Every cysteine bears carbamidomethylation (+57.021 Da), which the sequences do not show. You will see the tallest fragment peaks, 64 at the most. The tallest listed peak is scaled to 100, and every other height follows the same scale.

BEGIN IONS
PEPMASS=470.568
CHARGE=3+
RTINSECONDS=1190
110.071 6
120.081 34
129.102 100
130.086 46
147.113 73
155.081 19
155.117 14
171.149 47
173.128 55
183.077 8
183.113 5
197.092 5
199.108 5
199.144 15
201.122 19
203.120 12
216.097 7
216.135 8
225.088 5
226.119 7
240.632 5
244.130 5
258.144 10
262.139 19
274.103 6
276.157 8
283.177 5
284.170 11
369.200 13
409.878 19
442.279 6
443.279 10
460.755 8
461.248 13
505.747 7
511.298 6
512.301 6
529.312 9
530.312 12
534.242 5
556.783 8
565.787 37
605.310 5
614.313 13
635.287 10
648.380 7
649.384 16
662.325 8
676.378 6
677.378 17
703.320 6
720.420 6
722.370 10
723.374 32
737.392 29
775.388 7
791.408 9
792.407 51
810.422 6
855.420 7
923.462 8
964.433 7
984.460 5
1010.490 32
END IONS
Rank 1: (pyro)-EAPPRELTEEEK, 0.70
Matched peaks: 129.102 y1-H2O, 130.086 y1-NH3, 147.113 y1, 155.081 a2, 183.077 b2, 258.144 y2-H2O, 276.157 y2, 409.878 y10+++, 534.242 y4, 556.783 y9-H2O++, 565.787 y9++, 605.310 y10-H2O++, 614.313 y10++, 635.287 y5, 662.325 b6

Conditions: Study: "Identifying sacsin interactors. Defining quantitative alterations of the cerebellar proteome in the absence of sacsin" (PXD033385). Species in the dataset: Homo sapiens and Mus musculus. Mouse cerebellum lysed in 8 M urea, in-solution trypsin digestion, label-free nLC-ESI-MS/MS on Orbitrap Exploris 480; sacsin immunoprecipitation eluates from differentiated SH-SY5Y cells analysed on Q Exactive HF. Sample conditions: strain: C57BL/6; material: cerebellum; genotype: Sacs knockout; extract: whole tissue lysate (8 M urea); method: Orbitrap Exploris 480. Enzymatic digestion was performed using trypsin. The technique used to fragment the peptides was HCD.